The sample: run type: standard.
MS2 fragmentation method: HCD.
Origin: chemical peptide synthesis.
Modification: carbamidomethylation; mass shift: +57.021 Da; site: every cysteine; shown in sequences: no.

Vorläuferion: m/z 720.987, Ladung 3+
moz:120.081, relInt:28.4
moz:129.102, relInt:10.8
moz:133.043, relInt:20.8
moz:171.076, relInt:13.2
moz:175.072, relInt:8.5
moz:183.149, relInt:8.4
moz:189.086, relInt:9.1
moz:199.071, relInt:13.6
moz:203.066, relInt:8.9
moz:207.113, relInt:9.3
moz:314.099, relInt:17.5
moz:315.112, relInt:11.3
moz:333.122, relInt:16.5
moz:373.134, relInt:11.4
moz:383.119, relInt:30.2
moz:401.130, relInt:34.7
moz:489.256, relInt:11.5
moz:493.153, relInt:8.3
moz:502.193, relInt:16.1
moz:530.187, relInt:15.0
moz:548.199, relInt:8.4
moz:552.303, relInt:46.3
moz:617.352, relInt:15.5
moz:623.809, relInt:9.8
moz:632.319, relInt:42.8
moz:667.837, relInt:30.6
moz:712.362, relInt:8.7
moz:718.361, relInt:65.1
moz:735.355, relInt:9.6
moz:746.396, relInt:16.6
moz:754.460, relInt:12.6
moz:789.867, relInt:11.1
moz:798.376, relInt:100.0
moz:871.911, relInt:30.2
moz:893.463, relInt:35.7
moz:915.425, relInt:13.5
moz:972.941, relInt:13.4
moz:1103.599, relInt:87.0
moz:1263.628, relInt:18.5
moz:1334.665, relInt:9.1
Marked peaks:
489.256 → y3
617.352 → y4
746.396 → y5
893.463 → y6
1103.599 → y8
552.303 → y8^2+
1263.628 → y9
632.319 → y9^2+
1334.665 → y10
667.837 → y10^2+
718.361 → y11^2+
798.376 → y12^2+
871.911 → y13^2+
915.425 → y14^2+
972.941 → y15^2+
623.809 → y9-17^2+
789.867 → y12-17^2+
199.071 → b2-18
314.099 → b3-18
401.130 → b4-18
548.199 → b5-18
189.086 → a2
175.072 → internal-SD-28
203.066 → internal-SD
315.112 → internal-CTA-18
333.122 → internal-CTA
493.153 → internal-CTAC
120.081 → imm. F
133.043 → imm. C(cam)
Candidate: ESDSFCTACPIFEKQWR (confident)
Mods: only the fixed ones | Chemical formula: C94H137N25O30S2 | Calculated mass: 2159.9405 Da | Neutral mass: 2159.939 Da